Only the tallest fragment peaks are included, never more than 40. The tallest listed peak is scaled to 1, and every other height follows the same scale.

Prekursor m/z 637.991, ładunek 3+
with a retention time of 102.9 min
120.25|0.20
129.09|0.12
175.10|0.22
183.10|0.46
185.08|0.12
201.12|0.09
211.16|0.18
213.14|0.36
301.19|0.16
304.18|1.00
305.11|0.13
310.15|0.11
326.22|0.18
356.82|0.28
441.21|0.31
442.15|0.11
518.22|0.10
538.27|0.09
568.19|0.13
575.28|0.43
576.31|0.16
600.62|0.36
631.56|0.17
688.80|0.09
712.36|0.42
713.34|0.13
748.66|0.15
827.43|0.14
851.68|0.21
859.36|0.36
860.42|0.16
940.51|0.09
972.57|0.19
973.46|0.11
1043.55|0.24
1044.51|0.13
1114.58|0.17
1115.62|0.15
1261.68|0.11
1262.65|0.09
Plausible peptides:
- LPPDLDFAALFHGVDER, firm
Elemental formula: C88H130N22O26; Theoretical neutral mass: 1910.9527 Da; Backbone bonds with an ion: 12 of 16; Protein's organism: Mycolicibacterium smegmatis; Observed mass: 1910.951 Da; Order not shown by the fragments: L1-P2, P3-L5, V14-D15
Matched peaks: y1 = 175.10, a2 = 183.10, b2 = 211.16, y2 = 304.18, b6^2 = 326.22, y6^2 = 356.82, y4 = 518.22, y15^3 = 568.19, y5 = 575.28, y5 isotope = 576.31, y16^3 or b11^2 = 600.62, y11^2 = 631.56, y12^2 = 688.80, y6 = 712.36, y6 isotope = 713.34, y15^2 = 851.68, y7 = 859.36, y7 isotope = 860.42, b9 = 940.51, y8 = 972.57, y8 isotope = 973.46, y9 = 1043.55, y9 isotope = 1044.51, y10 = 1114.58, y11 = 1261.68, y11 isotope = 1262.65

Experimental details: Origin (species): Mycolicibacterium smegmatis. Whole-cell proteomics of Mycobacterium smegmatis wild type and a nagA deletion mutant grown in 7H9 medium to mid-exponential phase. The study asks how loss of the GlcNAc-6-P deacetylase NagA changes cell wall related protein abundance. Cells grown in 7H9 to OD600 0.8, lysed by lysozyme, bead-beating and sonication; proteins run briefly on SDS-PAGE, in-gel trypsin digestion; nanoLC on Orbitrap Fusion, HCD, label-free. Recorded for this sample: material: whole cells; medium: Middlebrook 7H9; time: mid-exponential phase (OD600 0.8); genotype: nagA deletion mutant. Proteins were proteolysed with trypsin. The data come from Orbitrap Fusion. MS2 resolution: low (0.5 m/z tolerance).